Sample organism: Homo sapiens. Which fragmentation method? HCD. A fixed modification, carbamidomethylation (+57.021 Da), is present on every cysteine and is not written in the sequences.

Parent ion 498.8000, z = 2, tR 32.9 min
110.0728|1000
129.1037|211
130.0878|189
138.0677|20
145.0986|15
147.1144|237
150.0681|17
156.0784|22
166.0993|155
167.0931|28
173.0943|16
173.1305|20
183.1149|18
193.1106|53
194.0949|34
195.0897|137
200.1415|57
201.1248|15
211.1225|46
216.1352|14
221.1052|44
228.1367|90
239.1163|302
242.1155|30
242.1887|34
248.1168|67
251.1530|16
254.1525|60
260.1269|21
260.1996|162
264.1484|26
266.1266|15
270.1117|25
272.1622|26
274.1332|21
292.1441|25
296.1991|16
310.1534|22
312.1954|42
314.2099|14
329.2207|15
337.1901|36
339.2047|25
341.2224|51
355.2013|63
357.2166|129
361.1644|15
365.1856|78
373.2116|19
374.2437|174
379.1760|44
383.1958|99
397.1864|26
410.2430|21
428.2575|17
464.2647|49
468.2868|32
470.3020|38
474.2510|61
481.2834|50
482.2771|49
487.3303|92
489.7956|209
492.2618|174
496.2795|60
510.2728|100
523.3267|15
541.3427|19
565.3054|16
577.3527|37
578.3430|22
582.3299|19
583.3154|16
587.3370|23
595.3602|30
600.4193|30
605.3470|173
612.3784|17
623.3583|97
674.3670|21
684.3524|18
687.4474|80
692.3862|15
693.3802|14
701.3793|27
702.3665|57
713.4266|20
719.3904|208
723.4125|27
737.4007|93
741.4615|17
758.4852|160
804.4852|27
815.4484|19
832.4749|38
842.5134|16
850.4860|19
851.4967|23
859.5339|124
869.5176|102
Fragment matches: 147.1144 y1, 260.1996 y2, 374.2437 y3, 487.3303 y4, 600.4193 y5, 687.4474 y6, 758.4852 y7, 859.5339 y8, 239.1163 b2, 310.1534 b3, 397.1864 b4, 510.2728 b5, 623.3583 b6, 737.4007 b7, 850.4860 b8, 129.1037 y1-H2O, 130.0878 y1-NH3, 242.1887 y2-H2O, 357.2166 y3-NH3, 470.3020 y4-NH3, 741.4615 y7-NH3, 842.5134 y8-NH3, 221.1052 b2-H2O, 292.1441 b3-H2O, 379.1760 b4-H2O, 492.2618 b5-H2O, 605.3470 b6-H2O, 719.3904 b7-H2O, 832.4749 b8-H2O, 211.1225 a2, 482.2771 a5, 595.3602 a6, 489.7956 prec-H2O++, 145.0986 int TA-CO, 173.0943 int TA, 173.1305 int SL-CO, 183.1149 int SL-H2O, 200.1415 int LN-CO, 201.1248 int SL, 228.1367 int LN, 242.1155 int TAS-H2O, 254.1525 int ASL-H2O, 260.1269 int TAS, 272.1622 int ASL, 296.1991 int SLL-H2O, 314.2099 int SLL, 341.2224 int LLN, 373.2116 int TASL, 428.2575 int SLLN, 110.0728 imm. H
Peptide call: HTASLLNLK [99%]
Monoisotopic mass: 995.5764 Da
Share of listed intensity explained: 73%
Cleavages seen: 8 of 8
Source protein: T-box transcription factor TBX20 (TBX20, Q9UMR3)
Position in protein: 239-247
Residues the ladder does not order: none